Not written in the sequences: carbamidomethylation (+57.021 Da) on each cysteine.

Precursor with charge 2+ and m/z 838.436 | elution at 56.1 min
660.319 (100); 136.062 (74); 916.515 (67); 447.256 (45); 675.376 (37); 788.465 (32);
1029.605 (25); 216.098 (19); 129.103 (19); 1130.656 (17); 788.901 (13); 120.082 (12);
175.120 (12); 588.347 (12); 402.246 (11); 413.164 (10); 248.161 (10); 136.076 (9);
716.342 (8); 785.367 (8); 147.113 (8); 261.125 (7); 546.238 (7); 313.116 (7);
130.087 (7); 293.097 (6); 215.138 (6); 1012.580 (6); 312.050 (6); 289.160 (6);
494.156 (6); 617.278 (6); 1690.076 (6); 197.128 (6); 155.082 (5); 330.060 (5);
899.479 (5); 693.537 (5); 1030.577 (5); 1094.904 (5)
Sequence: TNNDTTLQLSSVLNR, 99%
Chemical formula: C68H118N22O27 | Matched intensity: 39% | Cleavages seen: 10 of 14 | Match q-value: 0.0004 | Measured neutral mass: 1674.857 Da | Residues whose order the peaks leave open: T1-N2, N3-T5, S11-V12
Fragment ions: 175.120 (y1) | 289.160 (y2) | 402.246 (y3) | 588.347 (y5) | 675.376 (y6) | 788.465 (y7) | 916.515 (y8) | 1029.605 (y9) | 1130.656 (y10) | 216.098 (b2) | 899.479 (y8-NH3) | 1012.580 (y9-NH3) | 313.116 (b3-NH3)

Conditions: Conditions of this sample: organism: Bacillus sp. The proteins were cleaved with trypsin.